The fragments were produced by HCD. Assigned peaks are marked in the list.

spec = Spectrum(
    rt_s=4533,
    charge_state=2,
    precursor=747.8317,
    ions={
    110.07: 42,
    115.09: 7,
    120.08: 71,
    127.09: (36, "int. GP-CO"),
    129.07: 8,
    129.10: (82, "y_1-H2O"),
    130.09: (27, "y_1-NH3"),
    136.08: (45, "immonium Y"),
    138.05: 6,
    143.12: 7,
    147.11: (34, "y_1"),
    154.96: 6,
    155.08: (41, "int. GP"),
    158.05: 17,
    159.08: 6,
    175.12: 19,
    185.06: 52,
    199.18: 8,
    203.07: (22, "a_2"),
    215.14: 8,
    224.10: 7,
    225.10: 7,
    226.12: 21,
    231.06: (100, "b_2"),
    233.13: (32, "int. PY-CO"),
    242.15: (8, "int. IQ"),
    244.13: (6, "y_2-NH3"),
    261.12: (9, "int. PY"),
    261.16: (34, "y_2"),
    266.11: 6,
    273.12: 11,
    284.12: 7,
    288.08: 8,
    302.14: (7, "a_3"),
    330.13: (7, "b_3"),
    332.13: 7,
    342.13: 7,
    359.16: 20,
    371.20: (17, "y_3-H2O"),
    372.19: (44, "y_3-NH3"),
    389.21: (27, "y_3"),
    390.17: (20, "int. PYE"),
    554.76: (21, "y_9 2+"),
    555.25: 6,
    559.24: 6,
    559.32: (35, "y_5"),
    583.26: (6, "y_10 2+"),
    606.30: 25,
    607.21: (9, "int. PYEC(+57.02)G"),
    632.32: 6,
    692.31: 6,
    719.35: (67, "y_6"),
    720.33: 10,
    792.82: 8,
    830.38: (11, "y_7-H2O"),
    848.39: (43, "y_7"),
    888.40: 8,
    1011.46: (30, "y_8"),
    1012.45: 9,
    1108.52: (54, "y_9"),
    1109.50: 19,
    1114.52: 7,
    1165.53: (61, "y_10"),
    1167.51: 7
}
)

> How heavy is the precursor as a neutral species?
It comes to 1493.649 Da, via (m/z − 1.00728) × 2.

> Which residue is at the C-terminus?
K, lysine.

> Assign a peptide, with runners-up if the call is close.
N(+0.98)DVGPYEC(+57.02)GIQNK
Certainty: near certain, 99%
Close rivals: none

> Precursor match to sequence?
A theoretical m/z of 747.8301 puts the error at +2.1 ppm.

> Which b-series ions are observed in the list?
b2 and b3.